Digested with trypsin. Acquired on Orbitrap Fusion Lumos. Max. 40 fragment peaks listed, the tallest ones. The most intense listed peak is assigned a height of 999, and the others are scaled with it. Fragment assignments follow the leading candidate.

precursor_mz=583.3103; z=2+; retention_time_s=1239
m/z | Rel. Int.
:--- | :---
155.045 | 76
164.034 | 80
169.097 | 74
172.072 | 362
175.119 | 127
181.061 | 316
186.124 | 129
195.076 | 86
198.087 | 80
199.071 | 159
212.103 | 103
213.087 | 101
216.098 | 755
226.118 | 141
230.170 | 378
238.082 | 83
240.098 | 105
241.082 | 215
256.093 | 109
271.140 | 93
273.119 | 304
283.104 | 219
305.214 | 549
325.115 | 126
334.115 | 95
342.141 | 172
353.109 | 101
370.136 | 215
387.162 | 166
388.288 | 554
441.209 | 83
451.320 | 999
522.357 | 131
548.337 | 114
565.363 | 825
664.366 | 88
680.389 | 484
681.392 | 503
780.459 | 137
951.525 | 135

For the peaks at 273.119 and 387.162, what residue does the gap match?
The spacing comes out at 114.043. That corresponds to asparagine (N), residue mass 114.043.

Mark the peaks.
451.320 -> y1, 565.363 -> y2, 680.389 -> y3, 216.098 -> b2, 273.119 -> b3, 387.162 -> b4, 548.337 -> y2-17, 198.087 -> b2-18, 199.071 -> b2-17, 256.093 -> b3-17, 370.136 -> b4-17, 172.072 -> int GN, 271.140 -> int GNV, 305.214 -> whole tag

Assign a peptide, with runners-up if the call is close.
SQGNVDNK[+304.2071]
Posterior probability: 0.99

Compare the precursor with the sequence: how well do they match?
The calculated m/z equals 583.3103; accordingly, the error equals +0.1 ppm.

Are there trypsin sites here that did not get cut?
None present.

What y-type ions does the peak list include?
y1, y2 and y3.

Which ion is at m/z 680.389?
m/z 680.389, ion y3, the last 3 residues (DNK), charge 1+.